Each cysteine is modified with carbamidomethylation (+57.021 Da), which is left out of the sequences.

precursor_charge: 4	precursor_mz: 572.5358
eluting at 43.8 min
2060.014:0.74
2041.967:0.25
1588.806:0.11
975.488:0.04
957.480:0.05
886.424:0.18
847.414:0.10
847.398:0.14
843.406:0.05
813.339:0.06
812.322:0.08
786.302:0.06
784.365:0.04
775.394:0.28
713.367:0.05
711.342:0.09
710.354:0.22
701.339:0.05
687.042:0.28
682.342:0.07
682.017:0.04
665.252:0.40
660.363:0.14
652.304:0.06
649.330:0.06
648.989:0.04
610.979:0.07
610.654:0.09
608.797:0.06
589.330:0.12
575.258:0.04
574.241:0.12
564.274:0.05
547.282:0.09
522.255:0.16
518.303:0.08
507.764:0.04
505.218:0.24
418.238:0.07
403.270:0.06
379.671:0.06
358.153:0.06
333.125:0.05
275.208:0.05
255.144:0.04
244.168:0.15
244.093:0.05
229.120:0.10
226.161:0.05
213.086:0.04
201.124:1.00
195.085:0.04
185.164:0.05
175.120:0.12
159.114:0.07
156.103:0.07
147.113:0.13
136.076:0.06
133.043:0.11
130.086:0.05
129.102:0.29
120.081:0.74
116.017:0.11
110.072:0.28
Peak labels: y1 +R 175.120; y4 +GSV 418.238; y5 +E 547.282; y6 +Y 710.354; y7 +H 847.398; y10 2+ +LQQ 608.797; y11 2+ +F 682.342; y15 3+ 610.654; y16 3+ +D 648.989; b2 +DI 229.120; y17-NH3 2041.967; a2 201.124; imm. H 110.072; imm. F 120.081; imm. Y 136.076; y16 3+ M+1 649.330
Assignment: DINDNRPVFLQQHYEGSVR (99%)
Modifications: none
Chemical formula: C99H151N31O32
Calculated mass: 2286.1141 Da
Matched intensity: 39%
Bond coverage: 10 of 18
Protein match: Cadherin-17 (CDH17, A6H7H6)
Position in protein: 118-136
Organism: Bos taurus
Residues whose order the peaks leave open: D1-I2, N5-V8, L10-Q12, G16-V18
Likely interfering peptide: HGYFCFQDAADQKK/3 at m/z 572.26, with y1 147.113; y2 275.208; b3 358.153; y3 403.270; b4 505.218; y5 589.330; y6 660.363; b5 665.252; y7 775.394; b6 812.322

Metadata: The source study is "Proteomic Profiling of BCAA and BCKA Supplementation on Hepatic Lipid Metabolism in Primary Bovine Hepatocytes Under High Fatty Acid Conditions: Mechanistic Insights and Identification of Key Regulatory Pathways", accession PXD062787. Sample source (organism): Bos taurus. The sample: material: primary hepatocytes; treatment: BCAA supplementation (33% extra valine, leucine, isoleucine); medium: serum-free medium mimicking early postpartum plasma with 1 mM fatty acids; time: 72 h. The proteins were cleaved with trypsin. Acquired on Q Exactive.